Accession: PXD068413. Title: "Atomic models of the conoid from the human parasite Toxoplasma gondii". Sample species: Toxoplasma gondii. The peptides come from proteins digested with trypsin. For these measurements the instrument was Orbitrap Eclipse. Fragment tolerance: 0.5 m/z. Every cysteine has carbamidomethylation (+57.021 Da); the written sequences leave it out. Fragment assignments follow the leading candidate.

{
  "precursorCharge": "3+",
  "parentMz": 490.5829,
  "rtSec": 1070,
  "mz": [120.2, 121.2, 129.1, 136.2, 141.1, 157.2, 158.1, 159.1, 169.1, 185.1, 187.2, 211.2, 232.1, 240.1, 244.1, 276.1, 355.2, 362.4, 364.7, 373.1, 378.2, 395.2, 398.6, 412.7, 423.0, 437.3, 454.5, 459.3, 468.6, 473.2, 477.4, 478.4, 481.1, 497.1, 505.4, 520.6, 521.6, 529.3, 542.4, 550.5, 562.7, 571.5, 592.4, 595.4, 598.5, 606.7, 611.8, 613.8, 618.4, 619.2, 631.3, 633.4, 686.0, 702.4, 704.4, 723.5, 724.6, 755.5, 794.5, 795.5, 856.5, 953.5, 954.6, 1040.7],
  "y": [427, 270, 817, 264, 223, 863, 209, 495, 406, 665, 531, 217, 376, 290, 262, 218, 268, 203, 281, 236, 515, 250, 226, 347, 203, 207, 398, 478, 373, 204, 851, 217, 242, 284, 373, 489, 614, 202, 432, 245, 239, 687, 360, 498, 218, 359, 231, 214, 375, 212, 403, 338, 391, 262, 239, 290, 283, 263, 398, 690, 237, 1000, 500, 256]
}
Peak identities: 505.4 = y5, 618.4 = y6 +L, 755.5 = y7 +H, 378.2 = y7^2+, 856.5 = y8 +T, 953.5 = y9 +P, 477.4 = y9^2+, 1040.7 = y10 +S, 520.6 = y10^2+, 571.5 = y11^2+ +T, 606.7 = y12^2+ +A, 686.0 = y14^2+ +SA, 187.2 = b2 +VS, 157.2 = y1-H2O, 159.1 = a2, 562.7 = b12^2+ or y11-H2O^2+, 954.6 = y9 iso1
Interpretation: VSAATSPTHLASGDR (confidence 0.99)
PTMs: none
Formula: C60H100N20O23
Monoisotopic mass: 1468.7270 Da
Backbone bonds with an ion: 10 of 14
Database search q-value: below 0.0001
Order not fixed by the main ion series: A11-R15